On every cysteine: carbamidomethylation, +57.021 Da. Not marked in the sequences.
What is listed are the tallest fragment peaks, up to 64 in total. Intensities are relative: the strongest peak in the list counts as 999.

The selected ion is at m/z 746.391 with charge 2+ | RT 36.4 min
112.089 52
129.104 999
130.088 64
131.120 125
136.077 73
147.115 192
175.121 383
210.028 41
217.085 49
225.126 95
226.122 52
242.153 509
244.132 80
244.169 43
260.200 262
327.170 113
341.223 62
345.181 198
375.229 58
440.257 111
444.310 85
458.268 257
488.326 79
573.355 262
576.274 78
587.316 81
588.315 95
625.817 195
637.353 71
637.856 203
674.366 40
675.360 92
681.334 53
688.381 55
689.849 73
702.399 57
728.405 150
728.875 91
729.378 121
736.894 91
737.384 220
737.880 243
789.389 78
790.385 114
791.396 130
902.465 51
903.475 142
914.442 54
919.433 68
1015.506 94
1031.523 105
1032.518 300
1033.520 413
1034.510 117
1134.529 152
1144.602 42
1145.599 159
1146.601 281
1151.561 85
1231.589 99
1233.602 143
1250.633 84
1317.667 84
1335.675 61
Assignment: LQVGYNEDEIRR (low); alternatively IQVGYNEDEIRR (low)
Precursor neutral mass: 1490.767 Da
Assignments for the first candidate:
175.121	y1
444.310	y3
573.355	y4
688.381	y5
1151.561	y9
1250.633	y10
625.817	y10^2
689.849	y11^2
242.153	b2
341.223	b3
675.360	b6
919.433	b8
1317.667	b11
914.442	y7-NH3
1134.529	y9-NH3
1233.602	y10-NH3
681.334	y11-NH3^2
225.126	b2-NH3
737.384	prec-H2O^2
737.880	prec-NH3^2
112.089	immonium R-NH3
136.077	immonium Y
Likely co-fragmented peptide: TDKIEIDNNADLK (2+, m/z 744.89): y1 147.115, b2 217.085, y2 260.200, b3 345.181, y3 375.229, b4 458.268, b5 587.316, y7 789.389, y8 902.465, y10 1144.602

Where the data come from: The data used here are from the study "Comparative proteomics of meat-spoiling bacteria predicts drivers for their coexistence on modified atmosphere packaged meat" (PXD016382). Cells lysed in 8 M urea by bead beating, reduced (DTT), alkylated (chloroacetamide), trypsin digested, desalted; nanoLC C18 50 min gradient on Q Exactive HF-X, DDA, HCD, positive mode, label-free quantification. Experimental condition: material: bacterial cells; medium: meat simulation medium; time: exponential growth phase. Peptides were produced with trypsin as the protease. Fragmentation: HCD; instrument: Q Exactive HF-X.